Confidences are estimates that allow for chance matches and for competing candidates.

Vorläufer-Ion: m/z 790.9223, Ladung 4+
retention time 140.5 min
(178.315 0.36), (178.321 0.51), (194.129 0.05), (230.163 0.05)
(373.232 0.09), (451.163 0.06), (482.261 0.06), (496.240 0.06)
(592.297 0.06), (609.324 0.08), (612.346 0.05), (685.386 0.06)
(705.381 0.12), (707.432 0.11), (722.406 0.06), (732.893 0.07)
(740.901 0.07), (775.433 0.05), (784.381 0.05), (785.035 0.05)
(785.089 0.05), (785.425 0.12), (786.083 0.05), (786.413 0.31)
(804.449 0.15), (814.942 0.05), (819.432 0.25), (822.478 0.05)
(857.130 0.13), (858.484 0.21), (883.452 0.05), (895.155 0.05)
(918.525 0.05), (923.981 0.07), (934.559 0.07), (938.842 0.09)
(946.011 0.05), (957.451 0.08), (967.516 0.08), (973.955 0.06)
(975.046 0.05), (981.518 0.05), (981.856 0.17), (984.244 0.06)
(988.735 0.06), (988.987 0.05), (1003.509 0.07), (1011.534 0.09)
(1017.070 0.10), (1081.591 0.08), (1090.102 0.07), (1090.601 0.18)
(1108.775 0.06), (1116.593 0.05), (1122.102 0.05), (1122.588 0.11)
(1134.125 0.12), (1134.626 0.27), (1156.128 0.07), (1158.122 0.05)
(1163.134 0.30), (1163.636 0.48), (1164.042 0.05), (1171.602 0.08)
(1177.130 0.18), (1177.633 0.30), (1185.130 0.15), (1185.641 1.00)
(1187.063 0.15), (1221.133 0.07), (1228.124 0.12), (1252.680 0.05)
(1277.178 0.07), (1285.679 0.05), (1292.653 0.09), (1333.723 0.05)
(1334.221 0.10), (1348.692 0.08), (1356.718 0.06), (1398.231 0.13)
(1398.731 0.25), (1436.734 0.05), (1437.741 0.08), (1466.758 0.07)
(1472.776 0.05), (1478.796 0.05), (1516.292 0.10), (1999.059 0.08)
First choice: TTEFLLVPYFGAC[Carbamidomethyl]IHVPPPPSNQIVHVK
Match confidence: 99%
Other possibilities: -
Mods: carbamidomethylation on C13 | Elemental formula: C149H226N36O38S | Theoretical neutral mass: 3159.6579 Da | Share of listed intensity explained: 28% | Bonds covered: 15 of 27 | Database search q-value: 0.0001 | Observed mass: 3159.660 Da
Interpreted peaks: y21+++ = 786.413 | y22+++ = 819.432 | y23+++ = 857.130 | z2 = 230.163 | z6 = 707.432 | z18++ = 967.516 | z20++ = 1122.588 | z23++ = 1277.178 | z24++ = 1333.723 | z26+++ = 981.518 | b5 = 592.297 | b6 = 705.381 | b7 = 804.449 | c4 = 496.240 | c5 = 609.324 | c6 = 722.406 | c8 = 918.525 | c9 = 1081.591 | c11 = 1285.679 | c12 = 1356.718 | c22++ = 1228.124 | c24++ = 1348.692 | c25++ = 1398.231 | c26++ = 1466.758 | c27++ = 1516.292 | y15-H2O++ = 822.478 | z24++ iso1 = 1334.221 | c25++ iso1 = 1398.731

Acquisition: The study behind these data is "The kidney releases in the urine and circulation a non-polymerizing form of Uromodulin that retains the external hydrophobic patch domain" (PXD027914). The digesting enzyme was trypsin. Method used for fragmentation: EThcD.